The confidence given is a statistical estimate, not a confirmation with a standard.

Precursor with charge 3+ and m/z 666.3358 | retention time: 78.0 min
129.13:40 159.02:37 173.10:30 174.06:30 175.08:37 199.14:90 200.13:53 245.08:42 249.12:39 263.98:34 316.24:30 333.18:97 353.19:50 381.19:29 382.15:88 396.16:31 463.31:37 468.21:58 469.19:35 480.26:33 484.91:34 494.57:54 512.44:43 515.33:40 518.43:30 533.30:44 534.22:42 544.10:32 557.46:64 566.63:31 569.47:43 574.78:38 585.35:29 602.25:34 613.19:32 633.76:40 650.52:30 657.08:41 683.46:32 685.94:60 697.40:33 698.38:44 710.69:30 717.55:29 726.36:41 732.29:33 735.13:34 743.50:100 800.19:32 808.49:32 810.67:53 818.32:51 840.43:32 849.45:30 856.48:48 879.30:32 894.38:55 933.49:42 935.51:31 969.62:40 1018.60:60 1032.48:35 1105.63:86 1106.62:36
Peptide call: ERLIDAGHSEAATIAEWK
Confidence: good
Alternative assignments: nothing close
Mods: none
Explained intensity: 31%
Protein: Spectrin beta chain, erythrocytic (SPTB, P11277)
Position in protein: 1755-1772
Species: Homo sapiens
Termini: one end was not made by the enzyme
Annotation: 129.13 is y1-H2O | 159.02 is imm. W | 316.24 is y2-NH3 | 333.18 is y2 | 381.19 is b3-H2O | 512.44 is b4 | 533.30 is y4 | 650.52 is y12^2+ | 685.94 is y13^2+ | 698.38 is b6 | 743.50 is y14^2+ | 800.19 is y15^2+ | 818.32 is y7 | 856.48 is y16^2+ | 1018.60 is y9 | 1105.63 is y10 | 1106.62 is y10 M+1

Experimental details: Source species: Homo sapiens. Conditions of this sample: material: red blood cells; treatment: immunoprecipitation with anti-Era plasma. The proteins had been digested by trypsin. MS instrument: Orbitrap Fusion | fragmentation: HCD. Low-resolution MS/MS; allow 0.5 m/z on fragment masses.